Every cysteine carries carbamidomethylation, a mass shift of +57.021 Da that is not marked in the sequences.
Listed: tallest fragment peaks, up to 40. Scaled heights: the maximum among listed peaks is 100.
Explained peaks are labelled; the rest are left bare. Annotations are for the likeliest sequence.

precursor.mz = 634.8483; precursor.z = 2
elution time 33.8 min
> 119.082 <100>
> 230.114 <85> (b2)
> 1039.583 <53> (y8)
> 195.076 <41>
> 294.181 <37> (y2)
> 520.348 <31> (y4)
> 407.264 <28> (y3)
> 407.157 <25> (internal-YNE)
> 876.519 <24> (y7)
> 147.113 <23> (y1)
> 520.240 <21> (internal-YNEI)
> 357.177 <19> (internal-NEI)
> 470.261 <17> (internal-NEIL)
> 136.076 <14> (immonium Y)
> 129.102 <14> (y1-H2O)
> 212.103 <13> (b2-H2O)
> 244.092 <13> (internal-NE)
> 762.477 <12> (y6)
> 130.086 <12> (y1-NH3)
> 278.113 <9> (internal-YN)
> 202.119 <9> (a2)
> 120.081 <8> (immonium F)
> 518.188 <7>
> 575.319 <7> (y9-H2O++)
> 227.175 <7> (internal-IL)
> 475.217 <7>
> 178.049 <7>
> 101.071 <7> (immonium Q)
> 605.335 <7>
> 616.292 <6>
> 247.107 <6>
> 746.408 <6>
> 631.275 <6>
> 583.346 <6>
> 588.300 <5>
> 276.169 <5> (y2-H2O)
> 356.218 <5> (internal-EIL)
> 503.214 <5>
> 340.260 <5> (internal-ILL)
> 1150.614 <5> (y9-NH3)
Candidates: {"TQYNEILLFK": 0.99}
Mods: none | Theoretical neutral mass: 1267.6812 Da | Share of listed intensity explained: 71% | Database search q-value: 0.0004 | Protein match: Pentraxin family member (CRP, A0A452R8V7) | Protein positions: 75-84

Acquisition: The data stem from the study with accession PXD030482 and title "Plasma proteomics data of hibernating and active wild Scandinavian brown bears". The sample was taken from Ursus arctos arctos. Sample conditions: material: blood plasma (EDTA); extract: 50K MWCO filter permeate. Peptides were produced with trypsin as the protease. Precursors were fragmented using HCD; instrument: Q Exactive HF.